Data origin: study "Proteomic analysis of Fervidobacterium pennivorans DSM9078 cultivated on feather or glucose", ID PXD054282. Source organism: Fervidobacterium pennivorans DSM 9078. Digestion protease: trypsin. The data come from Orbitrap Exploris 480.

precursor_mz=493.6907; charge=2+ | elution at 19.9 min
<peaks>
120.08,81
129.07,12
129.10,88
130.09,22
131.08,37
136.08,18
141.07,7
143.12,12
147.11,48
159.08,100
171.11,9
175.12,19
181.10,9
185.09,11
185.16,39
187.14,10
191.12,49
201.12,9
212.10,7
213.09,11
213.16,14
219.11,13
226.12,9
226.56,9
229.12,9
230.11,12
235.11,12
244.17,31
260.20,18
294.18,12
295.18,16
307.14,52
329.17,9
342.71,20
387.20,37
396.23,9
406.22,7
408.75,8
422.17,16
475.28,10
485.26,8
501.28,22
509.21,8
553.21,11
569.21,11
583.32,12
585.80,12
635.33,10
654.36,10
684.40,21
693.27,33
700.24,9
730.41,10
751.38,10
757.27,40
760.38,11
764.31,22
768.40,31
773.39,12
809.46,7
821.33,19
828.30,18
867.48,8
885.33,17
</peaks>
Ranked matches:
1. TGAGM(ox)MDC(cam)K: 60%
2. TGAGMM(ox)DC(cam)K: 35%
Protein match: Elongation factor Ts (tsf, H9UB54)
Annotation, assuming the first: y(1)-H2O at 129.10; y(1)-NH3 at 130.09; a(2) at 131.08; b(2)-H2O at 141.07; y(1) at 147.11; b(2) at 159.08; b(3)-H2O at 212.10; b(3) at 230.11; y(2) at 307.14; y(3) at 422.17; y(4) at 553.21; y(6)-CH4SO at 693.27; y(5) at 700.24; y(6) at 757.27; y(7)-CH4SO at 764.31; y(8)-CH4SO at 821.33; y(7) at 828.30; y(8) at 885.33